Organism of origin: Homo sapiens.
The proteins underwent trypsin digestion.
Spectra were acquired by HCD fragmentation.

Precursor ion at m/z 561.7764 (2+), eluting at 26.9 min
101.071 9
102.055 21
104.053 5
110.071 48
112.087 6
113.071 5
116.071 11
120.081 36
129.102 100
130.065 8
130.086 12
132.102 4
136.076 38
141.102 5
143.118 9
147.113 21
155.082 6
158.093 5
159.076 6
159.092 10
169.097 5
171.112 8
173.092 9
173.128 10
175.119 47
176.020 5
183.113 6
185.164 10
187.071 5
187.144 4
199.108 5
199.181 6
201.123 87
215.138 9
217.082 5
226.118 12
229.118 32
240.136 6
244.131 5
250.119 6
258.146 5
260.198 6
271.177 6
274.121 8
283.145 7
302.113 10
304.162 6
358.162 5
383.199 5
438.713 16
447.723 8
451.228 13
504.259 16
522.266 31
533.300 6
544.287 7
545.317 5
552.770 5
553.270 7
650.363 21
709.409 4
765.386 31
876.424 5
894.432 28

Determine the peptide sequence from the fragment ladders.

Precursor m/z 561.7764, charge 2+, neutral mass 1121.538 Da.

y series read C-terminus first; origin at water plus a proton (19.018):
y1 175.119: +156.101 = R
y2 304.162: +129.043 = E
y3 451.228: +147.066 = F
y4 522.266: +71.038 = A
y5 650.363: +128.097 = K
y6 765.386: +115.023 = D
y7 894.432: +129.046 = E
Step from the last y ion to MH+: 228.11 = a gap consistent with D + L/I, or E + V

b ions in order from the N-terminus, measured from a proton (1.007):
b2 229.118: +228.111 = a gap consistent with D + L/I, or E + V, or M + P
b3 358.162: +129.044 = E

Sequence with mass gaps: {228.111}EDKAFER.

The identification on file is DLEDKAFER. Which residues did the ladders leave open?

228.111 Da is DL, whose residues add up to 228.111.
Total: 1121.535 Da calculated, 1121.538 Da from the precursor.

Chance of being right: 99%
Marked peaks:
175.119  y1
304.162  y2
451.228  y3
522.266  y4
650.363  y5
765.386  y6
383.199  y6++
894.432  y7
447.723  y7++
504.259  y8++
229.118  b2
358.162  b3
158.093  y1-NH3
876.424  y7-H2O
438.713  y7-H2O++
201.123  a2
552.770  prec-H2O++
553.270  prec-NH3++
244.131  int(DK)
102.055  immonium E
112.087  immonium R-NH3
120.081  immonium F